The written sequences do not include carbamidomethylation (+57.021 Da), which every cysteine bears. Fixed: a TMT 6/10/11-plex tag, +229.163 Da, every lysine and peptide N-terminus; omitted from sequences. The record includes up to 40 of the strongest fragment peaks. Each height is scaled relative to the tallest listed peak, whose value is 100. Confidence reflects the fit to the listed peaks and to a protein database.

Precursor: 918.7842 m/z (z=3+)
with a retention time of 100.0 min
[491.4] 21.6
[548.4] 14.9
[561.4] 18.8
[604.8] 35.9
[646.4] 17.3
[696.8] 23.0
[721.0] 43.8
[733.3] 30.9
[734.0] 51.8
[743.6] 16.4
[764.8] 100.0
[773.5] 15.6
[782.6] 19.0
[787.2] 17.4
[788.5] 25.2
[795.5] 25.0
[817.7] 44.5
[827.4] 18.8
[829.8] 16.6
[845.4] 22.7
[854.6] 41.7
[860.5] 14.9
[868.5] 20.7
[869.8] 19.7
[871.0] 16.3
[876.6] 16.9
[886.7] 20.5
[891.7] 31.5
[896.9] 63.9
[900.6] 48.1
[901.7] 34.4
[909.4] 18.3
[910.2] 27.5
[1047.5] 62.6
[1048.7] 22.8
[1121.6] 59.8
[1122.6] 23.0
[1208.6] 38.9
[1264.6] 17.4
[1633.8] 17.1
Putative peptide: ENSQEETPETTASPIEYQDK (fairly confident)
Mods: only the fixed ones | Theoretical neutral mass: 2753.3285 Da | Error: +0.8 ppm | Share of listed intensity explained: 41% | Bonds covered: 4 of 19 | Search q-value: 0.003 | Taxon: Homo sapiens | Neutral mass: 2753.331 Da
Explained peaks: y2 (491.4), y7²⁺ (561.4), y8²⁺ (604.8), b12-H2O²⁺ (764.8), b13²⁺ (817.7), y13-H2O²⁺ (845.4), y13²⁺ (854.6), b7 (1047.5), y7 (1121.6), y7 13C (1122.6), y8 (1208.6), b13 (1633.8)

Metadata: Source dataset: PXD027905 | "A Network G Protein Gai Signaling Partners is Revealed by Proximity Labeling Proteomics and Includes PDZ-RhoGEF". The sample under study is from Homo sapiens. Protease for the digest: trypsin. MS instrument: Orbitrap Fusion | fragmentation: CID. The fragment scans are low resolution (about ±0.5 m/z).